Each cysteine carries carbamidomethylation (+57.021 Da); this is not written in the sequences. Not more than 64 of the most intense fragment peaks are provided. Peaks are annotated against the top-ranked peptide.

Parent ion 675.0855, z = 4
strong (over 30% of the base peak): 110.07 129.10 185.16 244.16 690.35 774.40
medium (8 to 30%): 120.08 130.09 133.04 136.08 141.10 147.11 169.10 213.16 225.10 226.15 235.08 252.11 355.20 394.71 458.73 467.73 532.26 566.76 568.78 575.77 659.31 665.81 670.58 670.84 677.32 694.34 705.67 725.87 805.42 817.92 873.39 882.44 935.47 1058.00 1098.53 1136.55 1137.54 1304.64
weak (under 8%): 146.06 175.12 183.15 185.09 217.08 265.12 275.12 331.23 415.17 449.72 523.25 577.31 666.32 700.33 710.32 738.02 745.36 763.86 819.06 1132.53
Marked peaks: y1 at 147.11 | y2 at 244.16 | y11++ at 690.35 | y12++ at 725.87 | y13++ at 774.40 | y14++ at 817.92 | y15++ at 882.44 | b5 at 677.32 | b6 at 805.42 | b7++ at 467.73 | b8++ at 532.26 | b9++ at 575.77 | b17++ at 1058.00 | b17+++ at 705.67 | b18+++ at 738.02 | y1-H2O at 129.10 | y1-NH3 at 130.09 | y2-H2O at 226.15 | y3-H2O at 355.20 | b5-H2O at 659.31 | b7-H2O++ at 458.73 | b8-H2O++ at 523.25 | b9-H2O at 1132.53 | b9-H2O++ at 566.76 | a2 at 265.12 | precursor-H2O++++ at 670.58 | precursor-NH3++++ at 670.84 | PA-CO internal at 141.10 | PA internal at 169.10 | SP internal at 185.09 | ES internal at 217.08 | imm Y at 136.08
Ranking:
1. EYRLDKEESPAPWDRQNPLEPK | firm
Monoisotopic mass: 2696.3194 Da
Precursor mass error: -2.4 ppm
Protein match: Leukocyte immunoglobulin-like receptor subfamily B member 4 (LILRB4, Q8NHJ6)
Location: 57-78
Taxon: Homo sapiens
Measured neutral mass: 2696.313 Da
Residues whose order the peaks leave open: E1-D5, P12-N17, L19-E20

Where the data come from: Biological source: Homo sapiens. Sample details: material: urine; clinical group: healthy; extract: protein fraction (ultrafiltration retentate, digested); fraction: fraction 7-9; method: LC-MS/MS, Q Exactive. Fragmentation mode: HCD.